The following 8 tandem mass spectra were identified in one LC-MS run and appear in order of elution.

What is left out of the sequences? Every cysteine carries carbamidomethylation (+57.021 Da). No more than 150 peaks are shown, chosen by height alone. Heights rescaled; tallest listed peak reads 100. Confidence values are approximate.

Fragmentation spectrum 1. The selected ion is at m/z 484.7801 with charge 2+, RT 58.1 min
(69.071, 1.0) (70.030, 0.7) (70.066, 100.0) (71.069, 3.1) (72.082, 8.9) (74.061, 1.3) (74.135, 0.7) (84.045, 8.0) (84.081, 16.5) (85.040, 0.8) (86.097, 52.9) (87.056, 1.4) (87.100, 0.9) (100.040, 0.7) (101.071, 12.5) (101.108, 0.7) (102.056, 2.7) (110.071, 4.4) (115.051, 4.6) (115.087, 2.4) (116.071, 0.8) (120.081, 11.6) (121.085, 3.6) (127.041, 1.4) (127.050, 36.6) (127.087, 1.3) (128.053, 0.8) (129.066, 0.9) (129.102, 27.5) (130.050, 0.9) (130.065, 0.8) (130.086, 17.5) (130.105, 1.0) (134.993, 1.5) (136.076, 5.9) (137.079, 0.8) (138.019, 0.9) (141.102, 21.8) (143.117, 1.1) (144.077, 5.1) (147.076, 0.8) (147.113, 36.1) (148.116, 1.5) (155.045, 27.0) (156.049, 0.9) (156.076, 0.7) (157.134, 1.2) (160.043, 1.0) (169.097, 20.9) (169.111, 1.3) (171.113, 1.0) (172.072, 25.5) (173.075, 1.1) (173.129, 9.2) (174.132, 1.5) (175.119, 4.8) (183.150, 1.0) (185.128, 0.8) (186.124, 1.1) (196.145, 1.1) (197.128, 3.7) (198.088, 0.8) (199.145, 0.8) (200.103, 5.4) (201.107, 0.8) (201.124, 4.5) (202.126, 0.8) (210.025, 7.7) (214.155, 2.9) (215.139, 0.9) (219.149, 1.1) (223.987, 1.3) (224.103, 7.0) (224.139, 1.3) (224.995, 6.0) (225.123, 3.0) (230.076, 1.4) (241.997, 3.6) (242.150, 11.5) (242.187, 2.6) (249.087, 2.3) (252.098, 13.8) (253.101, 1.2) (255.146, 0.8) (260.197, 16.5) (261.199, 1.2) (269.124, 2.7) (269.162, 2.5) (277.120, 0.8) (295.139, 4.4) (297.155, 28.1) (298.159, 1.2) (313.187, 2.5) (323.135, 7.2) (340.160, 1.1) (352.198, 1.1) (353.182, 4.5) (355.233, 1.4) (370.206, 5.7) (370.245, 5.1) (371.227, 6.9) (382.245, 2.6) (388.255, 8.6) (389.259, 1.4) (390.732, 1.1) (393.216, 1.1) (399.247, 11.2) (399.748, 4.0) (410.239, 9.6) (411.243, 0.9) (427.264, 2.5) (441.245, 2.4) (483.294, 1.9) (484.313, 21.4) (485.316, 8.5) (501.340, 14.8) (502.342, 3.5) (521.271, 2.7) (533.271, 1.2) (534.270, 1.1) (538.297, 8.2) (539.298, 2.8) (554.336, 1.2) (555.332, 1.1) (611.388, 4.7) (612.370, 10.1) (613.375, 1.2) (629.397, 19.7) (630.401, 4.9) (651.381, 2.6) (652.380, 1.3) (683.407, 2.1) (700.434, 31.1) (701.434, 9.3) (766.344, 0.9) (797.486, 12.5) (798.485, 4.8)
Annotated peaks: 147.113 y1 +K, 260.197 y2 +L, 388.255 y3 +Q, 501.340 y4 +I, 629.397 y5 +Q, 700.434 y6 +A, 797.486 y7 +P, 399.247 y7++, 172.072 b2 +GN, 269.124 b3 +P, 340.160 b4 +A, 129.102 y1-H2O, 130.086 y1-NH3, 242.187 y2-H2O, 370.245 y3-H2O, 371.227 y3-NH3, 612.370 y5-NH3, 683.407 y6-NH3, 390.732 y7-NH3++, 155.045 b2-NH3, 252.098 b3-NH3, 323.135 b4-NH3, 144.077 a2, 141.102 internal PA-CO, 169.097 internal PA, 200.103 internal AQ, 214.155 internal QI-CO, 242.150 internal QI, 297.155 internal PAQ, 313.187 internal AQI, 355.233 internal IQL, 370.206 internal QIQ, 410.239 internal PAQI, 441.245 internal AQIQ, 483.294 internal QIQL, 538.297 internal PAQIQ, 651.381 internal PAQIQL, 70.066 imm(P), 84.045 imm(Q-NH3), 84.081 imm(K-NH3), 86.097 imm(L/I), 87.056 imm(N), 101.071 imm(Q), 101.108 imm(K), 71.069 imm(P) iso1, 87.100 imm(L/I) iso1, 148.116 y1 iso1, 156.049 b2-NH3 iso1, 173.075 b2 iso1, 201.107 internal AQ iso1, 253.101 b3-NH3 iso1, 261.199 y2 iso1, 298.159 internal PAQ iso1, 389.259 y3 iso1, 399.748 y7++ iso1, 411.243 internal PAQI iso1, 502.342 y4 iso1, 539.298 internal PAQIQ iso1, 613.375 y5-NH3 iso1, 630.401 y5 iso1, 652.380 internal PAQIQL iso1, 701.434 y6 iso1, 798.485 y7 iso1
Peptide: GNPAQIQLK, firm
Precursor error: +0.6 ppm; Explained intensity: 74%; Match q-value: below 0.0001

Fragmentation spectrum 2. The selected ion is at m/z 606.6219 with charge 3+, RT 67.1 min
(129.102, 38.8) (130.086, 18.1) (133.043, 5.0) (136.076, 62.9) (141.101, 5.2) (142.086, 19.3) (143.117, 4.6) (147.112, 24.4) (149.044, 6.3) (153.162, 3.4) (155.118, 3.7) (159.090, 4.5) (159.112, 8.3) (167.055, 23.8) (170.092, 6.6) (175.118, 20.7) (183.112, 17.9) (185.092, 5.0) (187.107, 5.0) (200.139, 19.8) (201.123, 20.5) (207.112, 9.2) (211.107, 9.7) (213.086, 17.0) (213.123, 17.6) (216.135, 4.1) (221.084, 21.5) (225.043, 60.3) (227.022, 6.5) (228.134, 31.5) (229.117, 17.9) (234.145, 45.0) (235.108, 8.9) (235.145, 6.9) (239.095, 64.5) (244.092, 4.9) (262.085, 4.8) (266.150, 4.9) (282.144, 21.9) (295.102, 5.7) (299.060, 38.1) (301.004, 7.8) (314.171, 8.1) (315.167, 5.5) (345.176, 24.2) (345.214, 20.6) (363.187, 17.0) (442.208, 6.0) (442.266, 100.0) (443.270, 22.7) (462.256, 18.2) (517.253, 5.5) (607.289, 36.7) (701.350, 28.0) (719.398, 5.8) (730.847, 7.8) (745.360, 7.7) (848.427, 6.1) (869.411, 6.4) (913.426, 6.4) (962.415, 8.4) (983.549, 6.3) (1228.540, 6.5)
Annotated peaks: 147.112 y1 +K, 234.145 y2 +S, 363.187 y3 +E, 462.256 y4 +V, 719.398 y7 +TGV, 848.427 y8 +E, 228.134 b2 +IN, 129.102 y1-H2O, 130.086 y1-NH3, 216.135 y2-H2O, 345.176 y3-H2O, 211.107 b2-NH3, 442.208 b4-H2O, 200.139 a2, 133.043 imm(C(cam))
Peptide: INMTCVNHETGVVESK, good
Precursor error: -0.5 ppm; Explained intensity: 25%; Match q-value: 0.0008

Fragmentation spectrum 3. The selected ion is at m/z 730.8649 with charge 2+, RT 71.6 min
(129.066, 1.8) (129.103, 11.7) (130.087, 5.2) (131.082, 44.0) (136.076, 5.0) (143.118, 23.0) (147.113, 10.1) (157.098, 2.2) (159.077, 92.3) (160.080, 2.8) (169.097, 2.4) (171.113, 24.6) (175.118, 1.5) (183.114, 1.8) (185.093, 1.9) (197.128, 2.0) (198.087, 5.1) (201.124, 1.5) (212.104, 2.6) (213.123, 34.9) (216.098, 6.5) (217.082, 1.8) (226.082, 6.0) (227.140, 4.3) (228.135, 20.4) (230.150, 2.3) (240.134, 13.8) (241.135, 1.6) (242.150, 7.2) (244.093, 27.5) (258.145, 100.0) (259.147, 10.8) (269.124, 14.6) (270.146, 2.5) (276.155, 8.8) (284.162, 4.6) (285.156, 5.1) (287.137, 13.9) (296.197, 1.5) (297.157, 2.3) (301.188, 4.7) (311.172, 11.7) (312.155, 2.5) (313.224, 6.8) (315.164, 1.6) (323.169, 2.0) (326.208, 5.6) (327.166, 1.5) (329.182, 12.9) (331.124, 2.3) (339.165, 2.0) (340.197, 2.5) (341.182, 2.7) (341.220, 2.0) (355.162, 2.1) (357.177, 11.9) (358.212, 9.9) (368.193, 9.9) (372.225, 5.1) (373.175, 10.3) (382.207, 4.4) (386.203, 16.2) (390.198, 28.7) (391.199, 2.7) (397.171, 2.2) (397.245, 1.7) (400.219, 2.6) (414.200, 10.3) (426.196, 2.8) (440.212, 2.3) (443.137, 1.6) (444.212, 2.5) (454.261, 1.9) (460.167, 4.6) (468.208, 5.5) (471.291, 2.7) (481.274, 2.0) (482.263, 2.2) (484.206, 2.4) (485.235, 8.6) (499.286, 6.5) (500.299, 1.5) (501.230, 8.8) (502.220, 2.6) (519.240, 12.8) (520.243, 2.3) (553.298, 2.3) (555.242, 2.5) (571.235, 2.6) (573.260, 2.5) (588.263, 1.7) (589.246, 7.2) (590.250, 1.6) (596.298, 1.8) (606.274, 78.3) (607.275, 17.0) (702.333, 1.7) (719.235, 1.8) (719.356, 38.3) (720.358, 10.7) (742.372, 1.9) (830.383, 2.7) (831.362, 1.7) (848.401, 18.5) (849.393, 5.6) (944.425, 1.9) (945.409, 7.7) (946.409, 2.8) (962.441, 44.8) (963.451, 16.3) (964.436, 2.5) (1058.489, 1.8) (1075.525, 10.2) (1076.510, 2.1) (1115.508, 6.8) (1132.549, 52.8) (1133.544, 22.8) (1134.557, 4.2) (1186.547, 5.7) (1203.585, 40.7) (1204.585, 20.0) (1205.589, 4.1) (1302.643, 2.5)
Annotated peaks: 147.113 y1 +K, 276.155 y2 +E, 390.198 y3 +N, 519.240 y4 +E, 606.274 y5 +S, 719.356 y6 +I, 848.401 y7 +E, 962.441 y8 +N, 1075.525 y9 +L, 1132.549 y10 +G, 1203.585 y11 +A, 1302.643 y12 +V, 159.077 b2 +SA, 258.145 b3 +V, 329.182 b4 +A, 386.203 b5 +G, 499.286 b6 +L, 742.372 b8 +NE, 129.103 y1-H2O, 130.087 y1-NH3, 373.175 y3-NH3, 501.230 y4-H2O, 502.220 y4-NH3, 588.263 y5-H2O, 589.246 y5-NH3, 702.333 y6-NH3, 830.383 y7-H2O, 944.425 y8-H2O, 945.409 y8-NH3, 240.134 b3-H2O, 311.172 b4-H2O, 368.193 b5-H2O, 481.274 b6-H2O, 596.298 b7-NH3, 131.082 a2, 230.150 a3, 301.188 a4, 471.291 a6, 129.066 internal AG, 143.118 internal AV-CO, 171.113 internal AV, 183.114 internal IS-H2O, 201.124 internal IS, 216.098 internal NE-CO, 217.082 internal SE, 226.082 internal NE-H2O, 228.135 internal LN, 242.150 internal AVA, 244.093 internal NE, 285.156 internal GLN, 331.124 internal SEN, 339.165 internal LNE-H2O, 341.220 internal VAGL, 357.177 internal LNE, 414.200 internal GLNE, 444.212 internal NEIS, 460.167 internal SENE, 160.080 b2 iso1, 241.135 b3-H2O iso1, 259.147 b3 iso1, 391.199 y3 iso1, 520.243 y4 iso1, 590.250 y5-NH3 iso1, 607.275 y5 iso1, 720.358 y6 iso1, 946.409 y8-NH3 iso1, 963.451 y8 iso1, 1133.544 y10 iso1, 1134.557 y10 iso2, 1204.585 y11 iso1, 1205.589 y11 iso2
Peptide: SAVAGLNEISENEK, firm
Precursor error: -0.1 ppm; Explained intensity: 82%; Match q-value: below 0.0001; Protein match: UTP--glucose-1-phosphate uridylyltransferase (LOC100790112, I1MBR7)

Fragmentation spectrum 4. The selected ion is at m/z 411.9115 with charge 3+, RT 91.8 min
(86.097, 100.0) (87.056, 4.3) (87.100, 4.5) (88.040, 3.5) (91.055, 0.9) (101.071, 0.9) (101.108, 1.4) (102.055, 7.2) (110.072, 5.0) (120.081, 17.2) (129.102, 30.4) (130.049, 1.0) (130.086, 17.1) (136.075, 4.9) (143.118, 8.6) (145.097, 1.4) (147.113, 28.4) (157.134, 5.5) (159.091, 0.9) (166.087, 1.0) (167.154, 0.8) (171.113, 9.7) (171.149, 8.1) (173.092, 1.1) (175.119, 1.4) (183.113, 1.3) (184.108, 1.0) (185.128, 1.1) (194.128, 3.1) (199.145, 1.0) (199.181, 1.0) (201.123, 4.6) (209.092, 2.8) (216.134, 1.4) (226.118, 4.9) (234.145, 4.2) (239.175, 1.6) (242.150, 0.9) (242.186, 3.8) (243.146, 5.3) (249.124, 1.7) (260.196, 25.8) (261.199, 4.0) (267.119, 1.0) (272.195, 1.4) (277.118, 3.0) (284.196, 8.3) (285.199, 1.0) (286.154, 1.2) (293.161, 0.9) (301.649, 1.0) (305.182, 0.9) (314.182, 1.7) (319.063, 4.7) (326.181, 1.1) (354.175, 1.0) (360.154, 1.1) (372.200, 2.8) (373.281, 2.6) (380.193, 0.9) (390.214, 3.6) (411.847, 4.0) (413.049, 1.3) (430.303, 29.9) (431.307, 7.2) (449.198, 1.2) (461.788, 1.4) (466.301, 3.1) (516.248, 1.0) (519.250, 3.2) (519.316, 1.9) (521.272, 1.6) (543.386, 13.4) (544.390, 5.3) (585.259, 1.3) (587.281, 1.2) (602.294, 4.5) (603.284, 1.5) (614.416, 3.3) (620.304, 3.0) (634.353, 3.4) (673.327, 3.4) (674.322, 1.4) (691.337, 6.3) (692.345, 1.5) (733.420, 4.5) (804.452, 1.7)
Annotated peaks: 147.113 y1 +K, 260.196 y2 +L, 373.281 y3 +I, 430.303 y4 +G, 543.386 y5 +I, 272.195 y5++, 614.416 y6 +A, 243.146 b2 +NK, 390.214 b3 +F, 519.250 b4 +E, 620.304 b5 +T, 691.337 b6 +A, 129.102 y1-H2O, 130.086 y1-NH3, 242.186 y2-H2O, 226.118 b2-NH3, 372.200 b3-H2O, 602.294 b5-H2O, 301.649 b5-H2O++, 673.327 b6-H2O, 87.056 a1, 143.118 internal IG-CO, 145.097 internal TA-CO, 157.134 internal AI-CO, 171.113 internal IG, 173.092 internal TA, 185.128 internal AI, 242.150 internal AIG, 249.124 internal FE-CO, 277.118 internal FE, 284.196 internal IGI, 86.097 imm(L/I), 101.108 imm(K), 102.055 imm(E), 120.081 imm(F), 87.100 imm(L/I) iso1, 261.199 y2 iso1, 285.199 internal IGI iso1, 431.307 y4 iso1, 544.390 y5 iso1, 692.345 b6 iso1
Peptide: NKFETAIGILK, firm
Precursor error: -0.2 ppm; Explained intensity: 80%; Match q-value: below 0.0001

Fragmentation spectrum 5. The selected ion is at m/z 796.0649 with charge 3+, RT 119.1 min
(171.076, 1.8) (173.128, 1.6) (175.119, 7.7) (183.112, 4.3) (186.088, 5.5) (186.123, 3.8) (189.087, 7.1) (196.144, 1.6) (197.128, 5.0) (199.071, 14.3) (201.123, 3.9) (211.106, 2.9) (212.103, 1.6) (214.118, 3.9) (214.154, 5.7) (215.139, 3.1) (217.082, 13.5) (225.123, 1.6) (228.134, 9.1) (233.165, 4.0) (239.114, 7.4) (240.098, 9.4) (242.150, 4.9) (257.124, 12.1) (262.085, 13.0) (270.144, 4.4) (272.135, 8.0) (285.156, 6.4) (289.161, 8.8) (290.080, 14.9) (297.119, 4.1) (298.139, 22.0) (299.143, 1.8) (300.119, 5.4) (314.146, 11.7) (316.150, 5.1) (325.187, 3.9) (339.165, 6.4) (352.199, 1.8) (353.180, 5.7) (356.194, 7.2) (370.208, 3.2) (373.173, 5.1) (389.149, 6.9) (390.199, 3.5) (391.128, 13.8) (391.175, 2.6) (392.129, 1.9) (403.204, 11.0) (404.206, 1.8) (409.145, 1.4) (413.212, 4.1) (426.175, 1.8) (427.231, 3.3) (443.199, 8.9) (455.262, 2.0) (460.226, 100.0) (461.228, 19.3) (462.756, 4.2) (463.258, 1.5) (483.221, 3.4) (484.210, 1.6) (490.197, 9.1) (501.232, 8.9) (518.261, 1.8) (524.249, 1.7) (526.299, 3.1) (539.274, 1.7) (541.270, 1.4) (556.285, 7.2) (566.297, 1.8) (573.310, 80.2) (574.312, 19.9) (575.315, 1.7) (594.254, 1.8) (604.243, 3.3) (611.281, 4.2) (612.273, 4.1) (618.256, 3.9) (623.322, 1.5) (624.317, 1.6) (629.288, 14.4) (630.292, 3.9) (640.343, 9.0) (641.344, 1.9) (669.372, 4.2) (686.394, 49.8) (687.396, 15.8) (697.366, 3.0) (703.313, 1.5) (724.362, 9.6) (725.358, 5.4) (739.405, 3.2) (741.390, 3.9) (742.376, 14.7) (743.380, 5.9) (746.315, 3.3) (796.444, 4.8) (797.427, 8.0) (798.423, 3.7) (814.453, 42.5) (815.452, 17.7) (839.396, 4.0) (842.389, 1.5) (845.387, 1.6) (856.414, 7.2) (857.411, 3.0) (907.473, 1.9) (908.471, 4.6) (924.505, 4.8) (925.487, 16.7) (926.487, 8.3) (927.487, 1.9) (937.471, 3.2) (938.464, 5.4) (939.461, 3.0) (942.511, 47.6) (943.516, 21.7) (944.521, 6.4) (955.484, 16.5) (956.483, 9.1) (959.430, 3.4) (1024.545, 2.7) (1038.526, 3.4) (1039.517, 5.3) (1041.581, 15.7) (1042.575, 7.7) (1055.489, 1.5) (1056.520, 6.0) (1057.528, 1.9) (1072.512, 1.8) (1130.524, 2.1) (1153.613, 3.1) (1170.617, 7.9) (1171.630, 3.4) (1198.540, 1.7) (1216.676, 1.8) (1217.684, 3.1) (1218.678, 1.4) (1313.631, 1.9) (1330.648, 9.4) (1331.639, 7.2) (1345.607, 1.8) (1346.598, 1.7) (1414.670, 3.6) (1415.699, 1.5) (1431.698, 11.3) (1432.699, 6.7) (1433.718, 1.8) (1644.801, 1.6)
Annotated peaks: 175.119 y1 +R, 289.161 y2 +N, 403.204 y3 +N, 460.226 y4 +G, 573.310 y5 +L, 686.394 y6 +L, 814.453 y7 +Q, 942.511 y8 +Q, 1041.581 y9 +V, 1170.617 y10 +E, 1330.648 y11 +C, 1431.698 y12 +T, 1644.801 y14 +NV, 217.082 b2 +DT, 316.150 b3 +V, 373.173 b4 +G, 501.232 b5 +Q, 629.288 b6 +Q, 742.376 b7 +I, 856.414 b8 +N, 955.484 b9 +V, 1345.607 b12 +TCE, 272.135 y2-NH3, 443.199 y4-NH3, 556.285 y5-NH3, 669.372 y6-NH3, 925.487 y8-NH3, 1024.545 y9-NH3, 1313.631 y11-NH3, 1414.670 y12-NH3, 199.071 b2-H2O, 298.139 b3-H2O, 483.221 b5-H2O, 611.281 b6-H2O, 724.362 b7-H2O, 839.396 b8-NH3, 937.471 b9-H2O, 938.464 b9-NH3, 1038.526 b10-H2O, 1198.540 b11-H2O, 189.087 a2, 927.487 a9, 173.128 internal TV-CO, 183.112 internal TV-H2O, 186.088 internal GQ, 186.123 internal NV-CO, 201.123 internal TV, 214.118 internal NV, 214.154 internal QI-CO, 228.134 internal IN, 242.150 internal QI, 257.124 internal QQ, 262.085 internal TC, 285.156 internal VGQ, 290.080 internal CE, 314.146 internal GQQ, 356.194 internal QIN, 370.208 internal QQI, 389.149 internal CEV, 391.128 internal TCE, 413.212 internal VGQQ, 427.231 internal GQQI, 455.262 internal QINV, 490.197 internal VTCE, 299.143 b3-H2O iso1, 392.129 internal TCE iso1, 404.206 y3 iso1, 461.228 y4 iso1, 574.312 y5 iso1, 575.315 y5 iso2, 630.292 b6 iso1, 687.396 y6 iso1, 743.380 b7 iso1, 815.452 y7 iso1, 857.411 b8 iso1, 926.487 y8-NH3 iso1, 939.461 b9-NH3 iso1, 943.516 y8 iso1, 944.521 y8 iso2, 956.483 b9 iso1, 1171.630 y10 iso1, 1432.699 y12 iso1
Peptide: DTVGQQINVTCEVQQLLGNNR, firm
Precursor error: +0.9 ppm; Explained intensity: 80%; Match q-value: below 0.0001; Protein match: ATP synthase subunit beta, chloroplastic (atpB, Q2PMV0)

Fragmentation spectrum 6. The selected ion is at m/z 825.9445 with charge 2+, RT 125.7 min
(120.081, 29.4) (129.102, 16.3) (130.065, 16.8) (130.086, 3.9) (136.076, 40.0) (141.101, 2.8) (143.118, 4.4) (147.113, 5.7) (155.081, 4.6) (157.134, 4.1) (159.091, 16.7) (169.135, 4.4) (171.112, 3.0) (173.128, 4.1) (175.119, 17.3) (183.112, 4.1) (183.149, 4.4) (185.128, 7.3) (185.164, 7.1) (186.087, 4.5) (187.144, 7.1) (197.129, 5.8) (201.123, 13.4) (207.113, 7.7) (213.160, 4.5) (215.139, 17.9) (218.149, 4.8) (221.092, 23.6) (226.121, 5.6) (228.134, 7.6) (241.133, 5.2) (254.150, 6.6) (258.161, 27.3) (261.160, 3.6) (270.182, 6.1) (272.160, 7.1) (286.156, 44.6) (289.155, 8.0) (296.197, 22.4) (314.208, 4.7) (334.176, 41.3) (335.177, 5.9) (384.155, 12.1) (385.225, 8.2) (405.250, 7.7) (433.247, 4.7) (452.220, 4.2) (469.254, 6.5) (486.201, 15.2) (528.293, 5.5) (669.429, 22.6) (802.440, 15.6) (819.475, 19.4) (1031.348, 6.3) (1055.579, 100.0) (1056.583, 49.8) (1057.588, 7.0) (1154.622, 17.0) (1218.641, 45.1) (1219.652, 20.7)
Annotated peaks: 175.119 y1 +R, 802.440 y6, 1055.579 y9 +PGV, 528.293 y9++, 1218.641 y10 +Y, 221.092 b2 +YG, 334.176 b3 +L, 433.247 b4 +V, 405.250 a4, 143.118 internal GL-CO, 155.081 internal PG, 171.112 internal GL, 185.164 internal LV-CO, 213.160 internal LV, 254.150 internal PGV, 258.161 internal WV-CO, 270.182 internal GLV, 286.156 internal WV, 385.225 internal WVV, 136.076 imm(Y), 159.091 imm(W), 335.177 b3 iso1, 1056.583 y9 iso1, 1057.588 y9 iso2, 1219.652 y10 iso1
Peptide: YGLVYPGVGWVVWR, good
Precursor error: +1.6 ppm; Explained intensity: 61%; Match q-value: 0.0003

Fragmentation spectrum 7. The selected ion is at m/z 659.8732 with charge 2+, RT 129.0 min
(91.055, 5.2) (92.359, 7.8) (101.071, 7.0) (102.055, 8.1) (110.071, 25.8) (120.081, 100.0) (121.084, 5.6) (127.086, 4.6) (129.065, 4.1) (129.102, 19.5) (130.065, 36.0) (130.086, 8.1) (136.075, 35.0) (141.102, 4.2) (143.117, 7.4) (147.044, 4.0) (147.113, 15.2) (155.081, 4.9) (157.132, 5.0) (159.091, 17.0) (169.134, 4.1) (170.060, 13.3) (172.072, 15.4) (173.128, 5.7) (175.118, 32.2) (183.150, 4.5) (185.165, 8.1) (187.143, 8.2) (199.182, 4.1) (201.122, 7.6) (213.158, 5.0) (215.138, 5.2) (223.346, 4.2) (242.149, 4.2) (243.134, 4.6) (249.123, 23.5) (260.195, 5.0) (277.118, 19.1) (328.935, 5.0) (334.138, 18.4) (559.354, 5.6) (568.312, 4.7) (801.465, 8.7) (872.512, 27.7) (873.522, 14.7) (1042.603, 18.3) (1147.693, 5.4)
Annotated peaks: 175.118 y1 +R, 559.354 y5, 872.512 y8 +AEI, 277.118 b2 +FE, 334.138 b3 +G, 249.123 a2, 242.149 internal GIA, 102.055 imm(E), 120.081 imm(F), 121.084 imm(F) iso1, 873.522 y8 iso1
Peptide: FEGIAEIISAIR, good
Precursor error: +2.0 ppm; Explained intensity: 43%; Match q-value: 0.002

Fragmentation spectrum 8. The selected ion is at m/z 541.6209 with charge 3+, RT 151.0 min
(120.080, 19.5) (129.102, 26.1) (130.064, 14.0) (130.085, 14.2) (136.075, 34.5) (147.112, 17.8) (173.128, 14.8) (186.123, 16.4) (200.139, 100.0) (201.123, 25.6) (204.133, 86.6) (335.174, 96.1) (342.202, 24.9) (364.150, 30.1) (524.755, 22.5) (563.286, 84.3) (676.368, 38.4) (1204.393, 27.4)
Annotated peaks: 147.112 y1 +K, 204.133 y2 +G, 335.174 y3 +M, 563.286 y5 +DI, 676.368 y6 +L, 129.102 y1-H2O, 130.085 y1-NH3, 186.123 y2-H2O, 200.139 a2, 173.128 internal SL-CO, 201.123 internal SL, 342.202 internal LLD, 364.150 internal YEA, 136.075 imm(Y)
Peptide: NLYEAVGSLLDIMGK, good
Precursor error: +1.4 ppm; Explained intensity: 88%; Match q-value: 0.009

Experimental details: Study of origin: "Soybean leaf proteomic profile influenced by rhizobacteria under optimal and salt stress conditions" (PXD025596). Species: Glycine max. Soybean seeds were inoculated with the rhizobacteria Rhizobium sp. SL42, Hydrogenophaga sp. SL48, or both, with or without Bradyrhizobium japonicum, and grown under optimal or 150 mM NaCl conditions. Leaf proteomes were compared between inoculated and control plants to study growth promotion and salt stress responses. The sample: material: leaf; setting: growth chamber, vermiculite; time: 28 days after planting. Digested with trypsin. The spectra were recorded on Q Exactive HF.